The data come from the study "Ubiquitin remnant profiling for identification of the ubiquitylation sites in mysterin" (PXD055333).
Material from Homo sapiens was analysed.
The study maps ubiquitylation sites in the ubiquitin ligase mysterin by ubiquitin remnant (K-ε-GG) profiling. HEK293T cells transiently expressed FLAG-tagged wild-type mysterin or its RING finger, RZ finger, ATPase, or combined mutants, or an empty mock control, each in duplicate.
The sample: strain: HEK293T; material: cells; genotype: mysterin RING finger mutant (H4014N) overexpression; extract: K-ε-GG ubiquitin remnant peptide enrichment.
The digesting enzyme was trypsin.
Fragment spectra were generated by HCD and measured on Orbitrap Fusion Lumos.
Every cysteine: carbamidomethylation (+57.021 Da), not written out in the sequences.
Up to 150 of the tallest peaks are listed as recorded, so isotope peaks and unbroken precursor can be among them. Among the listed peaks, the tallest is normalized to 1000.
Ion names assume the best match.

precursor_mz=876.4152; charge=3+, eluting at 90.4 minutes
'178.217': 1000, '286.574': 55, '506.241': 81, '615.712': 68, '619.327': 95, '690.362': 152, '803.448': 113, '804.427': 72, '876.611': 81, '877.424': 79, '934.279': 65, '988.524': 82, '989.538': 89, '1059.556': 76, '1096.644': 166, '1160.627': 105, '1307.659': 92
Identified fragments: 506.241: y4; 619.327: y5; 690.362: y6; 803.448: y7; 988.524: y9; 1059.556: y10; 1160.627: y11; 1307.659: y12
Best candidate: EGMTK[+114.0429]EECLQFTANALALAMER (high)
PTMs: a diglycine remnant of ubiquitin on K5
Chemical formula: C109H179N31O38S3
Calculated monoisotopic mass: 2626.2189 Da
Precursor mass error: +1.8 ppm
Share of listed intensity explained: 32%
Bond coverage: 8 of 21
Stretches of unproven order: E1-Q10, N14-A15, A19-R22